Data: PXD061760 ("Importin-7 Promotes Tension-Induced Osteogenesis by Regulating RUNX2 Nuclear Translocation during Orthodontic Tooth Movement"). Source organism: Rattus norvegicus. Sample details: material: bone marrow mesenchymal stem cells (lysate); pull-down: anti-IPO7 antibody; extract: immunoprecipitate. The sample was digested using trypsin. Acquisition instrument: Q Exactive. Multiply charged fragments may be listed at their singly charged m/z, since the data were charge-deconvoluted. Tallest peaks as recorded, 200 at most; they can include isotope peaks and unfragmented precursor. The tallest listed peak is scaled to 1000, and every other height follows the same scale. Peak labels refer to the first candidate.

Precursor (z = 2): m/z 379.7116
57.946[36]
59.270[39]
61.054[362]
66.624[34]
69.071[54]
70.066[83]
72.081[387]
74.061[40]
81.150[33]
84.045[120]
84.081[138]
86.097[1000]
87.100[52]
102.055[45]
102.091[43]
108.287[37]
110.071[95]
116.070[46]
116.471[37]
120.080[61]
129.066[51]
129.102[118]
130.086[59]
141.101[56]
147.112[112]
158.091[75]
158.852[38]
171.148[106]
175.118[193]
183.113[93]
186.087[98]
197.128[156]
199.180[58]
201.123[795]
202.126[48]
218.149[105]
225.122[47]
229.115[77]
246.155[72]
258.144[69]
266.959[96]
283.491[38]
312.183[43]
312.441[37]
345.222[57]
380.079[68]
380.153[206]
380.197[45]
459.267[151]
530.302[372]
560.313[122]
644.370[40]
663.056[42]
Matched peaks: 72.081 imm(V); 86.097 imm(L/I); 87.100 imm(L/I) isotope; 158.091 y1-NH3; 175.118 y1; 186.087 int AN; 201.123 a2; 202.126 a2 isotope; 229.115 b2; 246.155 y2; 345.222 y3; 459.267 y4; 530.302 y5
Peptide candidates:
1) DLANVAR, high
Modified residues: none
Formula: C31H55N11O11
Calculated mass: 757.4083 Da
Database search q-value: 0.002
Precursor neutral mass: 757.409 Da
Residues the ladder does not order: D1-L2